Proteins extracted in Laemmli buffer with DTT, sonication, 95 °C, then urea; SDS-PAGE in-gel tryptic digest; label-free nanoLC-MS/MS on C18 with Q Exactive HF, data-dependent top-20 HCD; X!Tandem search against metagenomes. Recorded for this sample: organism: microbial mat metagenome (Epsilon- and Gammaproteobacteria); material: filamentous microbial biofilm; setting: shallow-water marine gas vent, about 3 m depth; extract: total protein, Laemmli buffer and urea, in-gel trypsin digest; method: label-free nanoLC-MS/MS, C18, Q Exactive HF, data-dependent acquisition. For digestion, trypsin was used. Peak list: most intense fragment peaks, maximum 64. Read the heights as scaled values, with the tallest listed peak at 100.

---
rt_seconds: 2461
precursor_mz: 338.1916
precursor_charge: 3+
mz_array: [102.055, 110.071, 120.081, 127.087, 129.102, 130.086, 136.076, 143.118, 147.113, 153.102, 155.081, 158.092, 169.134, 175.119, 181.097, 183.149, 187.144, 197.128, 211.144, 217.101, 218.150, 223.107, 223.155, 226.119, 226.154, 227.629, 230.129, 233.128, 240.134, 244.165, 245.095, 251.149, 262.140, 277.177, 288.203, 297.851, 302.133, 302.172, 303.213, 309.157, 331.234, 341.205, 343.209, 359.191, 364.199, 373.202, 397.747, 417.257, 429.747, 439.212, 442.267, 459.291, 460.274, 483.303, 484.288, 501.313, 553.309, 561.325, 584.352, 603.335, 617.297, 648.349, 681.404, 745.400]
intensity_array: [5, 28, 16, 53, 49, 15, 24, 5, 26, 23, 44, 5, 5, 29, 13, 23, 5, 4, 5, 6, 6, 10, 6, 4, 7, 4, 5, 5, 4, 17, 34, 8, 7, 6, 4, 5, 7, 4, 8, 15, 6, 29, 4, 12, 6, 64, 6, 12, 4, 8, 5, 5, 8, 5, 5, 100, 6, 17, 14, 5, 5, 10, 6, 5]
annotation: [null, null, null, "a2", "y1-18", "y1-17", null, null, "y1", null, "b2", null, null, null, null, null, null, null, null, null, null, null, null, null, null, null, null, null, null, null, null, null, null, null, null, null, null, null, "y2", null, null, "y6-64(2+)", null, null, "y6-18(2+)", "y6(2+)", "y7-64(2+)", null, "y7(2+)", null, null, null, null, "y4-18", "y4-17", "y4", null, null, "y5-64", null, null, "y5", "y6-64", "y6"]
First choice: GPIPM(ox)PTRK
Reliability: 0.99
Other contenders: -
Formula: C44H77N13O12S
Calculated mass: 1011.5535 Da
Mass error: -0.6 ppm
Matched intensity: 50%
Bond coverage: 6 of 8
Neutral mass: 1011.553 Da